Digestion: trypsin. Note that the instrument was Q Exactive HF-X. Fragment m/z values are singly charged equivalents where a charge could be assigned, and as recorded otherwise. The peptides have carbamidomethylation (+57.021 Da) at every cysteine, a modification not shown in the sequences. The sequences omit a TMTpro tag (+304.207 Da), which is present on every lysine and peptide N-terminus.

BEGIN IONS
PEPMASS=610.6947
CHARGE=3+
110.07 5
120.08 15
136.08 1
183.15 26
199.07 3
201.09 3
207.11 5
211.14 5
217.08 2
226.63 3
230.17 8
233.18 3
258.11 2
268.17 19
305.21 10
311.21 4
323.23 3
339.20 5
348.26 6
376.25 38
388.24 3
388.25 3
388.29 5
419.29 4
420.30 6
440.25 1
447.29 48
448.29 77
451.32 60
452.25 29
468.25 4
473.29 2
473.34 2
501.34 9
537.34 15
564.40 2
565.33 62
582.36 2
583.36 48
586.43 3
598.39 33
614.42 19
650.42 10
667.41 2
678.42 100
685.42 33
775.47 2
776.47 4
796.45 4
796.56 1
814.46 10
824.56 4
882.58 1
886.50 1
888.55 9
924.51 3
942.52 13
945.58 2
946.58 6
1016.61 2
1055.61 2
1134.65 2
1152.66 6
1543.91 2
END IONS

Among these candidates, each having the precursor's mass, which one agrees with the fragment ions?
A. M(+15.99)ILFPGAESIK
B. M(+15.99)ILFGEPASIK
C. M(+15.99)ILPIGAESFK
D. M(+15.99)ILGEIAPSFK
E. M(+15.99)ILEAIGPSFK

C
Count of matched b and y ions: 6 for A, 6 for B, 14 for C, 7 for D and 7 for E.

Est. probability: 99%
Annotated peaks: y1 = 451.32; y2 = 598.39; y3 = 685.42; y4 = 814.46; y6 = 942.52; y7 = 1055.61; y8 = 1152.66; b1 = 452.25; b2 = 565.33; b3 = 678.42; b4 = 775.47; b5 = 888.55; b6 = 945.58; b7 = 1016.61; y3-H2O = 667.41; y4-H2O = 796.45; y6-H2O = 924.51; y8-H2O = 1134.65; b2-CH4SO = 501.34; b3-CH4SO = 614.42; b5-CH4SO = 824.56; a2 = 537.34; a3 = 650.42; int. LP-CO = 183.15; int. ES-H2O = 199.07; int. AE = 201.09; int. LP = 211.14; int. ES = 217.08; int. GAE = 258.11; int. PIG = 268.17; int. PIGA = 339.20; int. PIGAE = 468.25; imm(F) = 120.08; whole tag = 305.21